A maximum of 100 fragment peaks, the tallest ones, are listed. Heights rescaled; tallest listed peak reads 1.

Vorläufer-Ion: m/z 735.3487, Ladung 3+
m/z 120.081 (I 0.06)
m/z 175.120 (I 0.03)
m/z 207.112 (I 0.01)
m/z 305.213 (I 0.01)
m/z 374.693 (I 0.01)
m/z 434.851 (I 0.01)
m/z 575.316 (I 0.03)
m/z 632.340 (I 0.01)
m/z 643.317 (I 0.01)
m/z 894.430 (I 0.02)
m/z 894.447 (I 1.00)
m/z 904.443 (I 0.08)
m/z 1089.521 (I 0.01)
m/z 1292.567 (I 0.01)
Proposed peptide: SQNSGAM[Oxidation]DLAKISYTLM[Oxidation]EGR (low)
Observed mass: 2203.024 Da
Peak identities: 175.120 is y1, 894.430 is y16 2+

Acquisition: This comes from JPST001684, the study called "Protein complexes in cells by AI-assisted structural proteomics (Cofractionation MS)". The sample was obtained from Bacillus subtilis subsp. subtilis str. 168. Experimental condition: strain: 168. The digest was prepared with trypsin. These spectra were measured on Q Exactive.